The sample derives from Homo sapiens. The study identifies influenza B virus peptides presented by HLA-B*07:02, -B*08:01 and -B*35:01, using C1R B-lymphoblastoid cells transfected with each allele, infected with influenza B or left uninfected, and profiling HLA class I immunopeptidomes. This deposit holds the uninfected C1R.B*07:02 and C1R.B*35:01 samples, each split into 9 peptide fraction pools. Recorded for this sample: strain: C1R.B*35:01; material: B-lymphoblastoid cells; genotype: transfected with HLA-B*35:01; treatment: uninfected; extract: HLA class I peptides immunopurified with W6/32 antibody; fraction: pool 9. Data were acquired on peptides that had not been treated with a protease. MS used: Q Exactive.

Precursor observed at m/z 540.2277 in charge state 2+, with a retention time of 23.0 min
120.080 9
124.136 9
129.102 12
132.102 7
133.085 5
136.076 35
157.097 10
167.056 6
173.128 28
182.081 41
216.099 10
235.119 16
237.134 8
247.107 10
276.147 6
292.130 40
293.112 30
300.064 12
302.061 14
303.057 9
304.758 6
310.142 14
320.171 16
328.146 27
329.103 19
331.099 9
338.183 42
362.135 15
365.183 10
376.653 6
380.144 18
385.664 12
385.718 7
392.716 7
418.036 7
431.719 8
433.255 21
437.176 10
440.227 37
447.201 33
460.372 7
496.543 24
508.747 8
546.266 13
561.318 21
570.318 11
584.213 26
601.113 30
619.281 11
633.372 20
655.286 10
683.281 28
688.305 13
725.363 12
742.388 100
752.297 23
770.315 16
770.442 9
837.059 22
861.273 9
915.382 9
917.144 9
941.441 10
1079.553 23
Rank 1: SPDHM[Oxidation]VSQY (99%)
Elemental formula: C45H66N12O17S | Calculated mass: 1078.4390 Da | Backbone bonds with an ion: 5 of 8 | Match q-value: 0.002 | Organism: Homo sapiens | Neutral mass: 1078.441 Da | Order taken from the database: S1-H4
Matched peaks:
120.080 9 unknown
124.136 9 unknown
129.102 12 unknown
132.102 7 unknown
133.085 5 unknown
136.076 35 Imm-Y
157.097 10 a2
167.056 6 unknown
173.128 28 unknown
182.081 41 y1
216.099 10 unknown
235.119 16 unknown
237.134 8 unknown
247.107 10 unknown
276.147 6 unknown
292.130 40 y2-H2O
293.112 30 y2-NH3
300.064 12 unknown
302.061 14 unknown
303.057 9 unknown
304.758 6 unknown
310.142 14 y2
320.171 16 unknown
328.146 27 unknown
329.103 19 unknown
331.099 9 unknown
338.183 42 unknown
362.135 15 unknown
365.183 10 unknown
376.653 6 b7-H2O^2
380.144 18 y3-NH3
385.664 12 b7^2
385.718 7 unknown
392.716 7 unknown
418.036 7 unknown
431.719 8 unknown
433.255 21 unknown
437.176 10 b4
440.227 37 unknown
447.201 33 unknown
460.372 7 unknown
496.543 24 unknown
508.747 8 unknown
546.266 13 unknown
561.318 21 unknown
570.318 11 unknown
584.213 26 b5
601.113 30 unknown
619.281 11 b6-CH4SO
633.372 20 unknown
655.286 10 a6
683.281 28 b6
688.305 13 unknown
725.363 12 unknown
742.388 100 unknown
752.297 23 b7-H2O
770.315 16 b7
770.442 9 unknown
837.059 22 unknown
861.273 9 unknown
915.382 9 unknown
917.144 9 unknown
941.441 10 unknown
1079.553 23 unknown
Apparently also in the isolation window: TVHPVVHQY [z=2] - 338.183: b3; 447.201: y3; 546.266: y4; 633.372: b6; 742.388: y6